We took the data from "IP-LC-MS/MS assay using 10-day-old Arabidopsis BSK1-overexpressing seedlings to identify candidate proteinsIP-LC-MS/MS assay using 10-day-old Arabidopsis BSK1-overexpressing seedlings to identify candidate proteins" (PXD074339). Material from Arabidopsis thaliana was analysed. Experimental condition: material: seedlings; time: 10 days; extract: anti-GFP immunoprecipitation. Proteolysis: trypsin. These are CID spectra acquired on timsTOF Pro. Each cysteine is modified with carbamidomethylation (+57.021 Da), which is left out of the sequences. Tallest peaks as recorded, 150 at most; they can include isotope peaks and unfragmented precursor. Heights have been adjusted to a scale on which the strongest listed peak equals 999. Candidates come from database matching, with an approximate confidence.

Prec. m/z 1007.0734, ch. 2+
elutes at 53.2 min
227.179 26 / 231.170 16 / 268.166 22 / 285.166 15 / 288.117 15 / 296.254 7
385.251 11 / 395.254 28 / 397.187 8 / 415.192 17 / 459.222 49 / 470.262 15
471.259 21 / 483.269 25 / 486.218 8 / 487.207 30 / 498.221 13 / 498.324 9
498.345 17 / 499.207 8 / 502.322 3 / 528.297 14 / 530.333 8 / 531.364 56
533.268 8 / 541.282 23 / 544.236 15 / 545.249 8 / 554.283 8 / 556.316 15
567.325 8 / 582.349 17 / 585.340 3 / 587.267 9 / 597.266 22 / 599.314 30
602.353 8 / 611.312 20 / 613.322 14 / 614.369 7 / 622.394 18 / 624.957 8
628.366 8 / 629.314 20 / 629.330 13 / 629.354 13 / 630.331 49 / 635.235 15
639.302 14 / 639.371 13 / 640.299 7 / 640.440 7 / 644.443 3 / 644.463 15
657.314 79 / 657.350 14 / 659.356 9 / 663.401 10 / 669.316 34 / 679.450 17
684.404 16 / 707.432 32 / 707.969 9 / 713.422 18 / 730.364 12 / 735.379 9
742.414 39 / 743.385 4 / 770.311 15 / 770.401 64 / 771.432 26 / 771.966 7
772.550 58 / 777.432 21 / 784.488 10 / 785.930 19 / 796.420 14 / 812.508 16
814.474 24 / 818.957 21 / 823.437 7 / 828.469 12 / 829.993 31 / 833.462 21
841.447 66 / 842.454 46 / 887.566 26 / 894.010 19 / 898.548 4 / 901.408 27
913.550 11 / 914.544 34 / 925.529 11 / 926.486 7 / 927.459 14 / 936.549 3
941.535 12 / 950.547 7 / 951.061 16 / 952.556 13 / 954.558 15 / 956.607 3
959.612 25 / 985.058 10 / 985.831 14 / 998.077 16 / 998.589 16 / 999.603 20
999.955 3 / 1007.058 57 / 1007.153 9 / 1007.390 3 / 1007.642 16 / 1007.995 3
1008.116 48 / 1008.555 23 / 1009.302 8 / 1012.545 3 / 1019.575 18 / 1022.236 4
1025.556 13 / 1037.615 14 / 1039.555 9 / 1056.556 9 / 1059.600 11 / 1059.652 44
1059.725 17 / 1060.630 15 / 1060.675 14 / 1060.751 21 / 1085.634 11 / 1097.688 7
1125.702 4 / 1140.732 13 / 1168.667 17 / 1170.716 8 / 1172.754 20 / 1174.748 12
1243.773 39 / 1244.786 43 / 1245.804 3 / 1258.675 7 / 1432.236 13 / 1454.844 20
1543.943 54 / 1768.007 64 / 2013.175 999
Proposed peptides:
* ILEDEGIAITADKIATLVK [0.99]
Chemical formula: C90H157N21O30; Monoisotopic mass: 2012.1405 Da; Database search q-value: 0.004; Precursor neutral mass: 2012.132 Da; Residues the ladder does not order: E3-D4, T10-A11, T16-L17, V18-K19
Annotation: 531.364 -> y5; 644.443 -> y6; 772.550 -> y7; 887.566 -> y8; 1059.652 -> y10; 530.333 -> y10^2; 1172.754 -> y11; 1243.773 -> y12; 622.394 -> y12^2; 707.432 -> y14^2; 771.966 -> y15^2; 894.010 -> y17^2; 950.547 -> y18^2; 227.179 -> b2; 471.259 -> b4; 657.314 -> b6; 770.401 -> b7; 841.447 -> b8; 777.432 -> b15^2; 1768.007 -> b17; 941.535 -> y18-18^2; 639.302 -> b6-18; 823.437 -> b8-18; 818.957 -> b16-18^2; 925.529 -> b18-17^2; 998.077 -> parent-18^2; 2013.175 -> parent; 842.454 -> b8 13C; 1244.786 -> y12 13C